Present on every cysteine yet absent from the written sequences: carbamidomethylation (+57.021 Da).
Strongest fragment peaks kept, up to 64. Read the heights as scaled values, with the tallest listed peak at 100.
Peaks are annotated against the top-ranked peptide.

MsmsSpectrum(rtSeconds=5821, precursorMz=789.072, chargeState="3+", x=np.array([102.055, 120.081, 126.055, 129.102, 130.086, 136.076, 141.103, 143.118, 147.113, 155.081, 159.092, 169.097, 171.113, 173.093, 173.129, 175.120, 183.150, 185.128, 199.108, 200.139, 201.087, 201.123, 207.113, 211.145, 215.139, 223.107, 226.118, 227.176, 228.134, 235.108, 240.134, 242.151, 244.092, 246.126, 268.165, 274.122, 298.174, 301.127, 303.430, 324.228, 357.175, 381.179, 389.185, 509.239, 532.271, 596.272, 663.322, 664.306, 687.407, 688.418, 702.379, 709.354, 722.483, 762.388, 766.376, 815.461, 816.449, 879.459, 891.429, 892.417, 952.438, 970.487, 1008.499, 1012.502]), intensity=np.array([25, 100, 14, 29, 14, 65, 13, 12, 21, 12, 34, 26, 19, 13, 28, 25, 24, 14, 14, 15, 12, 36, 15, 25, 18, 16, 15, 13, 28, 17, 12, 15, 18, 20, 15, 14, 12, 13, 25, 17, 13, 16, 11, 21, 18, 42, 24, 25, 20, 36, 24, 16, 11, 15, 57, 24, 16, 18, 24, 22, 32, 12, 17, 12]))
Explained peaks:
  147.113 y1
  381.179 y3
  509.239 y5
  596.272 y6
  709.354 y7
  766.376 y8
  879.459 y9
  1008.499 y10
  687.407 b6
  816.449 b7
  129.102 y1-H2O
  130.086 y1-NH3
  532.271 y6-CH4SO
  702.379 y8-CH4SO
  815.461 y9-CH4SO
  223.107 a2
  298.174 int. SPL
  324.228 int. PLL
  357.175 int. LEN
  102.055 E immonium
  136.076 Y immonium
Candidate: YSPLLLENELNAELGLSGASM[Oxidation]K (prob. 90%)
PTMs: oxidation on M21
Chemical formula: C103H169N25O36S
Monoisotopic mass: 2364.1883 Da
Bond coverage: 10 of 21
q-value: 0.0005
Source protein: Apolipoprotein B-100 (Apob, E9Q414)
Position in protein: 1662-1683
Measured neutral mass: 2364.194 Da
Order not shown by the fragments: Y1-L6, N8-A12, G18-A19, S20-M21

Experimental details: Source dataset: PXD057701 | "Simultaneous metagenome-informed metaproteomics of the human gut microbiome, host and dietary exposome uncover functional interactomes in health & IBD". Species in the dataset: Homo sapiens and Mus musculus. Cleavage enzyme: trypsin. The fragments were produced by HCD.